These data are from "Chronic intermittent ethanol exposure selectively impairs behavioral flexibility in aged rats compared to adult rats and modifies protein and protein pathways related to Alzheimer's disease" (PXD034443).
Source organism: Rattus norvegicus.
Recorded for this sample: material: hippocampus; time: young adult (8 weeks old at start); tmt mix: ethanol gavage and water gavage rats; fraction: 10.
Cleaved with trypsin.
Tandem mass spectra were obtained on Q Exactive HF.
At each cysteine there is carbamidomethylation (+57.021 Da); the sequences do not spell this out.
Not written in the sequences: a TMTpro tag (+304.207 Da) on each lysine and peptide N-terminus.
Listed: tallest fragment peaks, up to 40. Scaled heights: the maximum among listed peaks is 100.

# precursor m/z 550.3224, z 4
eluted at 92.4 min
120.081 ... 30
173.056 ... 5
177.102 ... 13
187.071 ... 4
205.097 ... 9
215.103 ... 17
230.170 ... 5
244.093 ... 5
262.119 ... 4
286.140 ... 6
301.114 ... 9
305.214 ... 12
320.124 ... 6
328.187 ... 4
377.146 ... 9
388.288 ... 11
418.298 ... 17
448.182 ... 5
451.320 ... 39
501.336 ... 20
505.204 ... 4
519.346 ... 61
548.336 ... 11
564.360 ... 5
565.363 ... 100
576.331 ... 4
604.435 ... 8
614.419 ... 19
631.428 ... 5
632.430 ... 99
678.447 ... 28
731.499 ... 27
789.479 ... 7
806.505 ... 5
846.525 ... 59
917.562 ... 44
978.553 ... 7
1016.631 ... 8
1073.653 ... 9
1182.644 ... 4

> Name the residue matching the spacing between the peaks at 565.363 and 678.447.
Subtraction gives 113.084, which matches the residue mass of leucine or isoleucine (L/I) (113.084).

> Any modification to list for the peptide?
No, nothing to report.

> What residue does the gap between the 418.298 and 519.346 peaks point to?
The separation is 101.048, consistent with threonine (T) at residue mass 101.048.

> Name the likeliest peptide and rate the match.
LTIVDAVGFGDQINK - 0.99

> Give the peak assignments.
ion	m/z
imm(F)	120.081
internal-GD	173.056
internal-GF-CO	177.102
internal-DA	187.071
internal-GF	205.097
internal-VD	215.103
internal-DQ	244.093
internal-GFG	262.119
internal-VDA	286.140
internal-GDQ	301.114
whole tag	305.214
internal-FGD	320.124
internal-IVD	328.187
internal-GFGD	377.146
b1	418.298
internal-FGDQ	448.182
y1	451.320
b2-H2O	501.336
b2	519.346
y2-NH3	548.336
y2	565.363
a3	604.435
b3-H2O	614.419
b3	632.430
y3	678.447
b4	731.499
y4-NH3	789.479
y4	806.505
b5	846.525
b6	917.562
y6	978.553
b7	1016.631
b8	1073.653
y8	1182.644

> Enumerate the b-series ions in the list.
b1, b2, b3, b4, b5, b6, b7 and b8.

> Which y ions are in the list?
y1, y2, y3, y4, y6 and y8.

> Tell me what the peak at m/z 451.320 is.
It is y1 at m/z 451.320: the last residue (K), charge 1+.

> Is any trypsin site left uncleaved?
It has none.